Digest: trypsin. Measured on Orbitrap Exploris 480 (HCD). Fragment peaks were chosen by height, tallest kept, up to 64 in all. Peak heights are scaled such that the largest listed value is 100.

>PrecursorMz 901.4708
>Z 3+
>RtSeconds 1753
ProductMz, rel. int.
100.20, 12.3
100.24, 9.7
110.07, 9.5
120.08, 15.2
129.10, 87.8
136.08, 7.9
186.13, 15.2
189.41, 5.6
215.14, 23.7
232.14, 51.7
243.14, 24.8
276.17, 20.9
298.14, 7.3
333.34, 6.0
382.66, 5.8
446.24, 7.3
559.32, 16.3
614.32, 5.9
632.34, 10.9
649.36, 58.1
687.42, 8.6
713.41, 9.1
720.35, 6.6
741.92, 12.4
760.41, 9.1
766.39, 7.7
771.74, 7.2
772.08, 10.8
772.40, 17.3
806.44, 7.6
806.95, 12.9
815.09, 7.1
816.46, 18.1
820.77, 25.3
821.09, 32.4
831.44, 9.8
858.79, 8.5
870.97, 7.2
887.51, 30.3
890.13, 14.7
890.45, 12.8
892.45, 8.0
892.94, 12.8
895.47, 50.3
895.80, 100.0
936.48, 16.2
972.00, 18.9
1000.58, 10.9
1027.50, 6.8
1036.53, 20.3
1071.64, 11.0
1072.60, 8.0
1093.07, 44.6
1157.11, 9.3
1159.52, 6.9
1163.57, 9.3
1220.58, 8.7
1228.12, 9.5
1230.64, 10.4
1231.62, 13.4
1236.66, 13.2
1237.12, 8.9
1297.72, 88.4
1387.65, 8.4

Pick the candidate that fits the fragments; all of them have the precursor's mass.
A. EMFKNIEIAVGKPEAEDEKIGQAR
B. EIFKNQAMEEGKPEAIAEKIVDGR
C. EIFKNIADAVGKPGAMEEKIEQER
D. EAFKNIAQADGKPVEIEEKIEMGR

EIFKNQAMEEGKPEAIAEKIVDGR, labeled B.

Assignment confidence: 0.99
Peak identities:
y2+ 232.14
y4+ 446.24
y5+ 559.32
y6+ 687.42
y7+ 816.46
y8+ 887.51
y9+ 1000.58
y10+ 1071.64
y12+ 1297.72
y12++ 649.36
y13++ 713.41
y14++ 741.92
y15++ 806.44
y16++ 870.97
y17++ 936.48
y18++ 972.00
y20++ 1093.07
y21++ 1157.11
y21+++ 771.74
y22++ 1230.64
b2+ 243.14
b5+ 632.34
b6+ 760.41
b7+ 831.44
b10+ 1220.58
y19-NH3++ 1027.50
b5-H2O+ 614.32
b12-H2O+ 1387.65
a2+ 215.14
p-H2O+++ 895.47
p-NH3+++ 895.80
internal-GK 186.13
internal-FK 276.17
internal-PEA 298.14
immonium F 120.08